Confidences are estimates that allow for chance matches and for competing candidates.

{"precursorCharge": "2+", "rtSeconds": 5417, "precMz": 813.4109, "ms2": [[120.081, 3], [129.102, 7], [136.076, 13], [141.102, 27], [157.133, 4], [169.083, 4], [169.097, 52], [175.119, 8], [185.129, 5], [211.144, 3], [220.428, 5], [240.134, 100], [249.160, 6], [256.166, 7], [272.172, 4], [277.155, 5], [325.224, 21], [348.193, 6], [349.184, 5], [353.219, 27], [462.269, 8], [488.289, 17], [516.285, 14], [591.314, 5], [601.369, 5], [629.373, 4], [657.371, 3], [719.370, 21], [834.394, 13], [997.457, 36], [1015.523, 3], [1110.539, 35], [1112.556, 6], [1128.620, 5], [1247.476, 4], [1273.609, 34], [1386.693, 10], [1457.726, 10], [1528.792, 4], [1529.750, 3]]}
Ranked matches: {"PAALYLYDQELSSR": 0.99}
Chemical formula: C73H112N18O24
Calculated monoisotopic mass: 1624.8097 Da
Mass error: -1.5 ppm
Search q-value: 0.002
Measured neutral mass: 1624.807 Da
Identified fragments:
* 240.134 = b3
* 169.097 = b2
* 997.457 = y8
* 1110.539 = y9
* 1273.609 = y10
* 353.219 = b4
* 141.102 = a2
* 719.370 = y6
* 325.224 = a4
* 488.289 = a5
* 516.285 = b5
* 834.394 = y7
* 136.076 = immonium Y
* 1457.726 = y12
* 1386.693 = y11
* 175.119 = y1
* 462.269 = y4
* 256.166 = int AAL
* 348.193 = int ALY
* 249.160 = int LY-28
* 349.184 = y3
* 185.129 = int AL
* 591.314 = y5
* 277.155 = int LY
* 601.369 = a6
* 629.373 = b6
* 157.133 = int AL-28

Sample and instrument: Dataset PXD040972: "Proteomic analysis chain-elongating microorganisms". The sample: organism: Clostridium kluyveri-dominated enrichment culture; material: cell pellet; medium: mineral medium. The protein sample was treated with trypsin for digestion. Instrument: Q Exactive; fragmentation: HCD.